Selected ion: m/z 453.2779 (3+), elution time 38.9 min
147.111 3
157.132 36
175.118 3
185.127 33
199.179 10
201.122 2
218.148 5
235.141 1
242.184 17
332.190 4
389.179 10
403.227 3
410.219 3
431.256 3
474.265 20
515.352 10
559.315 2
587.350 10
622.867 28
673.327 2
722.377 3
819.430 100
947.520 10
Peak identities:
147.111  y1 +K
218.148  y2 +A
332.190  y3 +N
431.256  y4 +V
559.315  y5 +Q
722.377  y6 +Y
819.430  y7 +P
410.219  y7++
947.520  y8 +K
474.265  y8++
587.350  y10++ +LL
622.867  y11++ +A
185.127  b2 +IA
201.122  y2-NH3
157.132  a2
242.184  int. LK
389.179  int. PYQ
673.327  int. PYQVNA
Best hit: IALLKPYQVNAK
Assignment confidence: confident
Chemical formula: C64H108N16O16
Theoretical neutral mass: 1356.8129 Da
Precursor error: -0.8 ppm
Bonds covered: 10 of 11
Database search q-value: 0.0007
Observed mass: 1356.812 Da
Order not shown by the fragments: none

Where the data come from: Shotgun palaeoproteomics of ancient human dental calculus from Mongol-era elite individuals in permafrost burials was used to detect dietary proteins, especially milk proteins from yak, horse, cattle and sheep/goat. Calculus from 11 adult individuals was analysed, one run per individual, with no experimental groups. Conditions of this sample: organism: Homo sapiens; material: dental calculus (archaeological); extract: SP3 protein extraction, trypsin digest. Enzyme: trypsin.